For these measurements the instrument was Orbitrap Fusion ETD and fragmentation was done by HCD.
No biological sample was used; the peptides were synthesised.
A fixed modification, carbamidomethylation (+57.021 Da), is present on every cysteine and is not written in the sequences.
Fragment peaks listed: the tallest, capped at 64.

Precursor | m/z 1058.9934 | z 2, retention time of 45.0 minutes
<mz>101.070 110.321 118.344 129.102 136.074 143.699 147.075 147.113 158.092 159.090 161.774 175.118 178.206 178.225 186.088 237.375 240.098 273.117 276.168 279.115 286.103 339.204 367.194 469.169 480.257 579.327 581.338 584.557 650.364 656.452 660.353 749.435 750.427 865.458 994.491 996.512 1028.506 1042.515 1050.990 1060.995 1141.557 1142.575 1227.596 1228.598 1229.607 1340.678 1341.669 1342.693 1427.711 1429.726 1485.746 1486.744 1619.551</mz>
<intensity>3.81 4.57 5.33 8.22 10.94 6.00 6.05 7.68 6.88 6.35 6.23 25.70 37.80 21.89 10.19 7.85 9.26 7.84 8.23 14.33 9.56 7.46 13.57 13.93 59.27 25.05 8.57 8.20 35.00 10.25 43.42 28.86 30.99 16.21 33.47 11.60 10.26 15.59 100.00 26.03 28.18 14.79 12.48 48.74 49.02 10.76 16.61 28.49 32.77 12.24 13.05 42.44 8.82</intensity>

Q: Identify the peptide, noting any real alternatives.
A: {"QGSSSGEGSLSFEDVAVGFTR": 0.99}

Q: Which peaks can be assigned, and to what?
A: 175.118 is y_1; 276.168 is y_2; 480.257 is y_4; 579.327 is y_5; 650.364 is y_6; 749.435 is y_7; 1227.596 is y_11; 1340.678 is y_12; 1427.711 is y_13; 186.088 is b_2; 273.117 is b_3; 101.070 is a_1; 158.092 is a_2; 1341.669 is y_12+i

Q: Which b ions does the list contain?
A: b2 and b3.